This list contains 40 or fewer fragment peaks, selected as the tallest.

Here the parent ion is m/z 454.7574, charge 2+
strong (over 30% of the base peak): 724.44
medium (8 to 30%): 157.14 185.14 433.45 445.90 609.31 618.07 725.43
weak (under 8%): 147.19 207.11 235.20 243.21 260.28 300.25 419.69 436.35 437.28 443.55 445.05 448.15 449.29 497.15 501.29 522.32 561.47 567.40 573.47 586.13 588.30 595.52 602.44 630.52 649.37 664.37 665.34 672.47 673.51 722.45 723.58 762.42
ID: ALDSYVIK - 0.99
PTMs: none
Elemental formula: C42H69N9O13
Bonds covered: 4 of 7
Observed mass: 907.500 Da
Fragment annotation:
- y1, 147.19
- a2, 157.14
- b2, 185.14
- y2-NH3, 243.21
- y2, 260.28
- b3, 300.25
- p-H2O^2, 445.90
- y5, 609.31
- b6, 649.37
- y6, 724.44
- y6 13C, 725.43
- b7, 762.42

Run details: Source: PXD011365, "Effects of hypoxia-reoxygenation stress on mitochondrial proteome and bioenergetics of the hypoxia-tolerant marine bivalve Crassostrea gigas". The sample analysed here came from Magallana gigas. Conditions of this sample: material: gill mitochondria; extract: phosphoprotein-enriched mitochondrial proteins. Digestion protease: trypsin. Fragments were measured at unit resolution, so match them within 0.5 m/z.